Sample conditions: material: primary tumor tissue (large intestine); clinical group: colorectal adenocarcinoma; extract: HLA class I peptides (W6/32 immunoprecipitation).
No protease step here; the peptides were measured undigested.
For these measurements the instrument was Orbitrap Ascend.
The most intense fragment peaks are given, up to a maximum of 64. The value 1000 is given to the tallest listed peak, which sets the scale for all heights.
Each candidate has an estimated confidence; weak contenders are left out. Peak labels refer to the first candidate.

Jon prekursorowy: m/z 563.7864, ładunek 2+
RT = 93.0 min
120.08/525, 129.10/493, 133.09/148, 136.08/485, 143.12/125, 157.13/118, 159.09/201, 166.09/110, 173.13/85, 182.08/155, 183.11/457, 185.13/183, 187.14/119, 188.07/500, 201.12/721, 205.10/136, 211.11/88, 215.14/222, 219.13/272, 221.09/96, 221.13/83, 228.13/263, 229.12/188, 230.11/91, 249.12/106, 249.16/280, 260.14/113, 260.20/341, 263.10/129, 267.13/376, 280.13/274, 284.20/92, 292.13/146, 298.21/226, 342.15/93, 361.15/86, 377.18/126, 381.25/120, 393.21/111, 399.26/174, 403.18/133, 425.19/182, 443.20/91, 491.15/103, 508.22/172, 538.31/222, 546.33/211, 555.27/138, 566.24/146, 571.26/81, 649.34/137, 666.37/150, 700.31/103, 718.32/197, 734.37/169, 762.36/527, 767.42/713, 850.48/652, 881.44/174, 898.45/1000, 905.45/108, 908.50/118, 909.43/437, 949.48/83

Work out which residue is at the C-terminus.
Leucine or isoleucine, symbol L/I.

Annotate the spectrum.
260.20,y2
538.31,y4
666.37,y5
767.42,y6
898.45,y7
229.12,b2
649.34,y5-NH3
881.44,y7-NH3
211.11,b2-H2O
342.15,b3-H2O
443.20,b4-H2O
571.26,b5-H2O
718.32,b6-H2O
201.12,a2
555.27,precursor-NH3++
361.15,int MTQ
377.18,int TQF
508.22,int MTQF
120.08,imm F

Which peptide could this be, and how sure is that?
EVMTQFMKI 0.99